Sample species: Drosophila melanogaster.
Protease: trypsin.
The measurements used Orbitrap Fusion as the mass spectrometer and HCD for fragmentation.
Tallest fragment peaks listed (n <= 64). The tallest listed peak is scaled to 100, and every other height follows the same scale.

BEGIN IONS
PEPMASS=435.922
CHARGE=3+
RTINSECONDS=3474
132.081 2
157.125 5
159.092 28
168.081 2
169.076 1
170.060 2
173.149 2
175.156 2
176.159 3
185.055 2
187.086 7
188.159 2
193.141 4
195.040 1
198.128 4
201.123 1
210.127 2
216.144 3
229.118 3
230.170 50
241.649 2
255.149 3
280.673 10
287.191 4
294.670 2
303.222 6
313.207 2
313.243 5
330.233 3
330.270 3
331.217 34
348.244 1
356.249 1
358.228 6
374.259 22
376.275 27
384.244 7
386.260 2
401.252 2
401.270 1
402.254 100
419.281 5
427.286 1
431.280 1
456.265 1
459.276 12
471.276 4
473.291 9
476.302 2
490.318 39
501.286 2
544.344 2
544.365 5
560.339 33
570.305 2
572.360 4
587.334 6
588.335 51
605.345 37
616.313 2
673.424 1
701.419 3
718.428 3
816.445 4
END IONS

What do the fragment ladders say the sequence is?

Precursor m/z 435.922 at 3+ works out to 1304.744 Da neutral mass.

Here is the y series, read from the C-terminus and starting from water plus a proton (19.018):
y1 376.275: +357.257 = K(+229.16)
y2 490.318: +114.043 = N
y3 605.345: +115.027 = D
y4 718.428: +113.083 = L/I
Step from the final y ion to the whole peptide (MH+): 587.32 = an unassigned stretch

b series | from N-terminus | start H+ (1.007):
b1 331.217: +330.210 = T with the terminal +229.16
b2 402.254: +71.037 = A
b3 588.335: +186.081 = W
b4 701.419: +113.084 = L/I
b5 816.445: +115.026 = D
Going from the last b ion to the whole peptide (MH+ minus water): 471.30 = a gap (could be K(+229.16) + N, in either order)

Calculated mass 1304.749 Da; matched peptide (+229.16)-TAWLDNK(+229.16). The steps do not tell L from I, so the letters chosen there are not shown by the ladders.

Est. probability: 0.99
Explained peaks: 376.275 is y1 | 490.318 is y2 | 605.345 is y3 | 718.428 is y4 | 331.217 is b1 | 402.254 is b2 | 588.335 is b3 | 701.419 is b4 | 816.445 is b5 | 473.291 is y2-NH3 | 587.334 is y3-H2O | 384.244 is b2-H2O | 303.222 is a1 | 374.259 is a2 | 560.339 is a3 | 673.424 is a4 | 201.123 is int LD-CO | 229.118 is int LD | 159.092 is imm. W | 230.170 is intact tag